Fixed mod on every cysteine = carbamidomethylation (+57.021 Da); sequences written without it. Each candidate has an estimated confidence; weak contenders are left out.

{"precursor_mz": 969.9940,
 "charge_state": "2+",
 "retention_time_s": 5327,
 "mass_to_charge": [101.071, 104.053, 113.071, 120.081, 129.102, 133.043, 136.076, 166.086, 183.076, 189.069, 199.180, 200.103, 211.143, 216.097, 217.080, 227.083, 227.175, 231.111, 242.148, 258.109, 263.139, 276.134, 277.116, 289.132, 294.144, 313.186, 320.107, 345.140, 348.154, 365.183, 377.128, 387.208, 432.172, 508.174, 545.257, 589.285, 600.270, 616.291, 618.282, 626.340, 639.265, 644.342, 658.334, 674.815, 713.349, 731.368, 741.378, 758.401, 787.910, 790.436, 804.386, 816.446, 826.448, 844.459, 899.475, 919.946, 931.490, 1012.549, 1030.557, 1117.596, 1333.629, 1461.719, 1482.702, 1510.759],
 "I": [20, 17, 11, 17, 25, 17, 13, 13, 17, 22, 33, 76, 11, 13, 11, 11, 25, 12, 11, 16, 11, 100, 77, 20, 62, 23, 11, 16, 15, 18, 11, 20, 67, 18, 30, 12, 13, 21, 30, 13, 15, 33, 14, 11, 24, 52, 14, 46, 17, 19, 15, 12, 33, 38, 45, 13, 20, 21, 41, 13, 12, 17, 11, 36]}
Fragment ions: y1 = 166.086, y2 = 294.144, y3 = 365.183, b2 = 227.175, b3 = 387.208, b5 = 644.342, b6 = 731.368, b7 = 844.459, b8 = 931.490, b9 = 1030.557, b10 = 1117.596, b13 = 1461.719, b14++ = 787.910, y2-H2O = 276.134, y2-NH3 = 277.116, y3-NH3 = 348.154, y7-H2O = 804.386, b7-H2O = 826.448, b9-H2O = 1012.549, b12-H2O++ = 658.334, a2 = 199.180, internal QLA = 313.186, internal SEQ = 345.140, internal SSEQ = 432.172, imm Q = 101.071, imm F = 120.081, imm C(cam) = 133.043
ID: IICKESISVSSEQLAQF
P(correct): 0.99
Monoisotopic mass: 1937.9768 Da
Precursor error: -1.7 ppm
Matched intensity: 54%
Backbone bonds with an ion: 12 of 16
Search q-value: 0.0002
Organism: Homo sapiens
Precursor neutral mass: 1937.973 Da

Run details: The sample analysed here came from Homo sapiens. Conditions of this sample: material: prefrontal cortex, sarkosyl-insoluble filament extract; clinical group: FTLD-TDP type C; extract: sarkosyl-insoluble, chymotrypsin digest; fraction: 4. The proteins were cleaved with chymotrypsin. Data were collected with HCD fragmentation on Q Exactive Plus.